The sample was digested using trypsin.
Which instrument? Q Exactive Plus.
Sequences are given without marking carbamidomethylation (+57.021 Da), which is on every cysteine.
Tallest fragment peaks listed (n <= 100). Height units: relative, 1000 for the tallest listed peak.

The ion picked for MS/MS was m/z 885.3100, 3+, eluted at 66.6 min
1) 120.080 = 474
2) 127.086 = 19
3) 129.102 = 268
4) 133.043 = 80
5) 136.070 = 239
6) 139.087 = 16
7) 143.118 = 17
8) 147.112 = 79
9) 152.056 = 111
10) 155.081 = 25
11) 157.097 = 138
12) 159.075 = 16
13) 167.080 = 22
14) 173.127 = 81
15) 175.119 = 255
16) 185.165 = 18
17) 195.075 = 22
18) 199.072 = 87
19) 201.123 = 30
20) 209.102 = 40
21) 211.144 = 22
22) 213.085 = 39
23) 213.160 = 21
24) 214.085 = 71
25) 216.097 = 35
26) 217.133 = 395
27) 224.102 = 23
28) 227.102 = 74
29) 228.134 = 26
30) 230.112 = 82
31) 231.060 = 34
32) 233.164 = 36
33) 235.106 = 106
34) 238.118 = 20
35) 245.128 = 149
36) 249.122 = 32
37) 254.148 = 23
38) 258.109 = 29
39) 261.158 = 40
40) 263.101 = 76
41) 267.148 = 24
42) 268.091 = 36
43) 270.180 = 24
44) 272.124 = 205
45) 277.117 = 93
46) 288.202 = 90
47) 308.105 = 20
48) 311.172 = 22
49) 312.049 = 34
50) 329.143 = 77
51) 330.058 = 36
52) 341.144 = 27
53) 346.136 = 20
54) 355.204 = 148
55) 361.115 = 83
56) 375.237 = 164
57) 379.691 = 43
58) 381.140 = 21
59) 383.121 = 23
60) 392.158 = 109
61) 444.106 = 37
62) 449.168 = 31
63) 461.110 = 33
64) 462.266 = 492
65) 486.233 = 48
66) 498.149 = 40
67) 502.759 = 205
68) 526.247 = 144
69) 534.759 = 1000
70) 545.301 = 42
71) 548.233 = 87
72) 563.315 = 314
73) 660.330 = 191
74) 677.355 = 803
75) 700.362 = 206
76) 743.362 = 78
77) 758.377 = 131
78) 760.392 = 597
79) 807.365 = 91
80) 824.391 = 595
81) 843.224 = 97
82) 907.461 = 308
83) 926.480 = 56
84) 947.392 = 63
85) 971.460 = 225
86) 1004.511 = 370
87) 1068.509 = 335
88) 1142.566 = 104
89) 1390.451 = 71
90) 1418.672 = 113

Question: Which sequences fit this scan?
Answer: GVDFES(ph)S(ph)EDDDDDPFM(ox)NTSSLR (confident)

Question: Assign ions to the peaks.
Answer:
  120.080 F immonium
  129.102 a2
  139.087 b2-H2O
  157.097 b2
  173.127 int SL-CO
  175.119 y1
  201.123 int SL
  213.085 int DP
  216.097 int NT
  217.133 int PF-CO
  231.060 int DD
  235.106 int DF-CO
  245.128 int PF
  249.122 int FE-CO
  263.101 int DF
  272.124 b3
  277.117 int FE
  288.202 y2
  375.237 y3
  461.110 int DDDD
  462.266 y4
  486.233 y8^2
  502.759 y9-CH4SO^2
  526.247 y9-NH3^2
  534.759 y9^2
  545.301 y5-H2O
  548.233 b5
  563.315 y5
  660.330 y6-NH3
  677.355 y6
  760.392 y7-CH4SO
  807.365 y7-NH3
  824.391 y7
  907.461 y8-CH4SO
  971.460 y8
  1004.511 y9-CH4SO
  1068.509 y9

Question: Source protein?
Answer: Double-strand break repair protein MRE11 (MRE11, P49959), residues 683 to 704.

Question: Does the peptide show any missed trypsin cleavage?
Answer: None present.

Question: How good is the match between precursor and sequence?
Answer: Since the calculated m/z is 885.3102, the error works out to -0.3 ppm.